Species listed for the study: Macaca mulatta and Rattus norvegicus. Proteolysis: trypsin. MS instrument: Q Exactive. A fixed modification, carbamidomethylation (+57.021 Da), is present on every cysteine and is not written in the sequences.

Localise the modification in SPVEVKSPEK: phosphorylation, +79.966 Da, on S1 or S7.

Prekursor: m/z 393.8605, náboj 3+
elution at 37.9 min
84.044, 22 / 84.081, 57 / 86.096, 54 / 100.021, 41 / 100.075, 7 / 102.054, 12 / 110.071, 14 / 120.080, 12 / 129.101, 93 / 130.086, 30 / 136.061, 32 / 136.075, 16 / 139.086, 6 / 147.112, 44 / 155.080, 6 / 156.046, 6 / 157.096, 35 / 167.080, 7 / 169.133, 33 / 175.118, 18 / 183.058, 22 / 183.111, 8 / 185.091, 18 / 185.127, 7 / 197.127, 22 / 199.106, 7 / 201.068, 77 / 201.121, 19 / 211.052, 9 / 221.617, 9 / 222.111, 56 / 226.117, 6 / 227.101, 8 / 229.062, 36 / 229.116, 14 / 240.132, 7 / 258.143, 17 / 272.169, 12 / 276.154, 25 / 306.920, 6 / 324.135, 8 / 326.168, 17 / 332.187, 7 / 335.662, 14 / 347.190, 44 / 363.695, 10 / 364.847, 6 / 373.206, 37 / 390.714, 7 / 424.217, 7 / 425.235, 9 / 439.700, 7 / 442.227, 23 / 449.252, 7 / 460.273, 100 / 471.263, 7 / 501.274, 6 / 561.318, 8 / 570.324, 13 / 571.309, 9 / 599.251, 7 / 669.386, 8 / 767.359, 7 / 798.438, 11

Fits S7, not S1: b2 at 185.091 and y6 at 767.359. The site is S7, that is, SPVEVKS[Phospho]PEK.

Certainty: firm
Assignments: immonium E-H2O at 84.04, immonium K-NH3 at 84.08, immonium E at 102.05, y1-H2O at 129.10, y1-NH3 at 130.09, y1 at 147.11, a2 at 157.10, b2-H2O at 167.08, b2 at 185.09, y4-H3PO4 2+ at 221.62, y2-H2O at 258.14, y2 at 276.15, internal-PVE at 326.17, y9 3+ at 364.85, y3 at 373.21, internal-PVEV at 425.24, y7-H2O 2+ at 439.70, y4-H3PO4 at 442.23, y8-H3PO4 2+ at 449.25, y5-H3PO4 at 570.32, y6-H3PO4 at 669.39, y6 at 767.36